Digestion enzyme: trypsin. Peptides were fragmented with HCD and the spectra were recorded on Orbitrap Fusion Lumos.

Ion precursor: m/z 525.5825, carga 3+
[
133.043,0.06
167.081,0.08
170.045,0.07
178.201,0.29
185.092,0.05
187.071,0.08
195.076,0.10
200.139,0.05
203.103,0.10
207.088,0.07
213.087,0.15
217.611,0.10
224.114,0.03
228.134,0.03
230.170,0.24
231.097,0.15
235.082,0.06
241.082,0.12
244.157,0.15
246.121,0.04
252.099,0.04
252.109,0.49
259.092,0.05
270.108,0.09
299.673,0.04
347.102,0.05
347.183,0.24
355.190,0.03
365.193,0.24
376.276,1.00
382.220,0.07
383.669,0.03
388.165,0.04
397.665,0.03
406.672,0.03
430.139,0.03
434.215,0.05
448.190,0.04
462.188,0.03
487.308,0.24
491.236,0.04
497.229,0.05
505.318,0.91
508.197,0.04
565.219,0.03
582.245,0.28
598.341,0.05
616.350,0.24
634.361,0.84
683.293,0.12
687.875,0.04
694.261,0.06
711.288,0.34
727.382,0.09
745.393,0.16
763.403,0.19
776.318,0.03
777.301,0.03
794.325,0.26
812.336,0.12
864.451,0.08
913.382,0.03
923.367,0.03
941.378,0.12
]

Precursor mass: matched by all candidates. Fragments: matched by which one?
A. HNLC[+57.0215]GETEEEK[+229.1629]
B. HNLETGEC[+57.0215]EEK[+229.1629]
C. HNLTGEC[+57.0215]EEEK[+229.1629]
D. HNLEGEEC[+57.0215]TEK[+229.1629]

Candidate A: HNLC[+57.0215]GETEEEK[+229.1629]. How many b and y ions does each candidate match? 12 for A, 6 for B, 9 for C and 4 for D.

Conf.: near certain
Marked peaks: y1 376.276, y2 505.318, y3 634.361, b2 252.109, b6 711.288, b5 582.245, b7-H2O 794.325, b3-H2O 347.183, intact tag 230.170, y2-H2O 487.308, y3-H2O 616.350, b3 365.193, y4 763.403, y4-H2O 745.393, internal ET-H2O 213.087, internal ET 231.097, y2-H2O++ 244.157, internal EE-H2O 241.082, b7 812.336, b8 941.378, a6 683.293, internal ET-CO 203.103, y5 864.451, internal GE 187.071, b6-NH3 694.261, b2-NH3 235.082, Imm-C(cam) 133.043, internal C[+57.0215]GE 347.102, internal NL-CO 200.139, internal EE 259.092, b4-NH3 508.197, internal NLC[+57.0215] 388.165, b8-H2O++ 462.188, b7-H2O++ 397.665, b8-H2O 923.367, b7++ 406.672, b5-NH3 565.219, a8 913.382, internal NL 228.134, a2 224.114